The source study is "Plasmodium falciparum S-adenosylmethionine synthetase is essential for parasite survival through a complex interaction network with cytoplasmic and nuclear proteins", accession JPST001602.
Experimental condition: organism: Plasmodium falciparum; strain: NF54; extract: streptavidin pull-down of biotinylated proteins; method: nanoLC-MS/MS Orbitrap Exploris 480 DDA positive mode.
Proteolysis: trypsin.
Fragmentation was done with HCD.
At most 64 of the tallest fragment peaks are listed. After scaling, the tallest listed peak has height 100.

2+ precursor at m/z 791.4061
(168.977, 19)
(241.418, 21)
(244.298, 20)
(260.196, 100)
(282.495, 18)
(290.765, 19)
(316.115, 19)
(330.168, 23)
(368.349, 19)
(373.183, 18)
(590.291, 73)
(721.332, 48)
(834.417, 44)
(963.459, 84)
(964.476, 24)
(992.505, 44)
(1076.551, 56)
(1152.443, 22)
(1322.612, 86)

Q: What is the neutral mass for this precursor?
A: M = (m/z − 1.00728) × 2 = 1580.798 Da.

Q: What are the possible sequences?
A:
- (-17.03)-QIDLHMIEIMDIK - 0.99

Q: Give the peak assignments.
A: {"260.20": "y2", "590.29": "b5", "721.33": "b6", "834.42": "b7", "963.46": "b8", "992.51": "y8", "1076.55": "b9", "1322.61": "b11"}